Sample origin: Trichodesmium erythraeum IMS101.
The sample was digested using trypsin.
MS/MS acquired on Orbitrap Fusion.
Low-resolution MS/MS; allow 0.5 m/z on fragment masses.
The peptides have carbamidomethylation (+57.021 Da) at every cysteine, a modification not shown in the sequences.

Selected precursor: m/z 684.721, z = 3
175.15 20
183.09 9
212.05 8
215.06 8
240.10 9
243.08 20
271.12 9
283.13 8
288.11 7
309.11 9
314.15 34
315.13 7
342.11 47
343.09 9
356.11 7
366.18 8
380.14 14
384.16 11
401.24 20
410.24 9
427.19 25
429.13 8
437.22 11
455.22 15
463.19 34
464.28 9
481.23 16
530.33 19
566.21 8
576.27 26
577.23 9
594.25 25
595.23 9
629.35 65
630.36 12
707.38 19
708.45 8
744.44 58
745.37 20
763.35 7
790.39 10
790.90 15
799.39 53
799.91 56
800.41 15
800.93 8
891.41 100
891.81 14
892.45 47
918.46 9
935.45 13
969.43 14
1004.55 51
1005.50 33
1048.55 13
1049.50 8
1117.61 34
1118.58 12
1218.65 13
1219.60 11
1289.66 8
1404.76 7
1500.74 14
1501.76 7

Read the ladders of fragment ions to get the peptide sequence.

The neutral mass of the precursor (m/z 684.721, 3+) is 2051.141 Da.

Series: y; read from: C-terminus; start: water plus a proton (19.018):
y1 175.15: +156.13 = R
y2 288.11: +112.96 = L/I
y3 401.24: +113.13 = L/I
y4 530.33: +129.09 = E
y5 629.35: +99.02 = V
y6 744.44: +115.09 = D
y7 891.41: +146.97 = F
y8 1004.55: +113.14 = L/I
y9 1117.61: +113.06 = L/I
y10 1218.65: +101.04 = T
y11 1289.66: +71.01 = A
y13 1500.74: +211.08 = a mass that would fit N + P
Mass difference, last y ion to MH+: 551.41 = a stretch that the mass alone does not identify

The b ladder begins at 1.007 (a proton) and is read from the N-terminus:
b(n) 243.08: +242.07 = a mass that would fit E + L/I, or K/Q + N
b(n) 342.11: +99.03 = V
b(n) 455.22: +113.11 = L/I
b(n) 763.35: +308.13 = a stretch that the mass alone does not identify
b(n) 935.45: +172.10 = a mass that would fit A + T, or D + G
b(n) 1048.55: +113.10 = L/I

Across the two ladders, b 455.22 to the complement of y 1500.74: 97.20 = P

These singly charged ions give only part of the sequence: <242.07>VLP<211.08>ATLLFDVELLR. Leu and Ile weigh the same, so both are written L.

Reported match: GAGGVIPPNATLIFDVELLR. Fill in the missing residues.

GAGG accounts for the 242.07 gap (calc. 242.102).
PN accounts for the 211.08 gap (calc. 211.096).
The peptide's calculated mass is 2051.142 Da.

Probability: 0.99
Ions assigned: 175.15 (y(1)) | 288.11 (y(2)) | 401.24 (y(3)) | 530.33 (y(4)) | 629.35 (y(5)) | 744.44 (y(6)) | 891.41 (y(7)) | 1004.55 (y(8)) | 1117.61 (y(9)) | 1218.65 (y(10)) | 1289.66 (y(11)) | 1500.74 (y(13)) | 799.91 (y(14)²⁺) | 243.08 (b(4)) | 342.11 (b(5)) | 455.22 (b(6)) | 763.35 (b(9)) | 935.45 (b(11)) | 1048.55 (b(12)) | 271.12 (y(2)-NH3) | 384.16 (y(3)-NH3) | 790.39 (y(14)-H2O²⁺) | 437.22 (b(6)-H2O) | 918.46 (b(11)-NH3) | 215.06 (a(4)) | 314.15 (a(5)) | 427.19 (a(6)) | 630.36 (y(5) 13C) | 1005.50 (y(8) 13C) | 1049.50 (b(12) 13C) | 1118.58 (y(9) 13C) | 1219.60 (y(10) 13C) | 1501.76 (y(13) 13C)